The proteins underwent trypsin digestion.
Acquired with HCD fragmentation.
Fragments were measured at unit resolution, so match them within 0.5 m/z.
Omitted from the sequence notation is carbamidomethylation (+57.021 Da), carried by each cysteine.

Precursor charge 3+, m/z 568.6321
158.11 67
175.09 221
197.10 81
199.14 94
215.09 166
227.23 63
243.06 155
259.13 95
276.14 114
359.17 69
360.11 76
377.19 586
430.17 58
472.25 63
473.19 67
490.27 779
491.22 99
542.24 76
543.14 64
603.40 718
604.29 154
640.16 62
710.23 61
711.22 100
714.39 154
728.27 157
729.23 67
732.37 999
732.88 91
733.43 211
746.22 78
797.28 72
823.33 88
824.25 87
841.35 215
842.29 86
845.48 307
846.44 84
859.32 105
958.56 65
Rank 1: GTGTNEDALIEILTTR
Estimated confidence: 0.99
Other contenders: none
Mods: none
Formula: C71H122N20O28
Share of listed intensity explained: 78%
Bonds covered: 8 of 15
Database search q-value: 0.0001
Order not fixed by the main ion series: G1-A8
Ion assignments:
- y1-NH3+, 158.11
- y1+, 175.09
- y2-NH3+, 259.13
- y2+, 276.14
- y3-H2O+, 359.17
- y3-NH3+, 360.11
- y3+, 377.19
- b9++, 430.17
- y4-H2O+, 472.25
- y4-NH3+, 473.19
- y4+, 490.27
- y4+ iso1, 491.22
- y5+, 603.40
- y5+ iso1, 604.29
- y6-H2O+, 714.39
- b8-H2O+, 728.27
- y6+, 732.37
- b8+, 746.22
- b9-H2O+, 841.35
- b9-H2O+ iso1, 842.29
- y7+, 845.48
- y7+ iso1, 846.44
- b9+, 859.32
- y8+, 958.56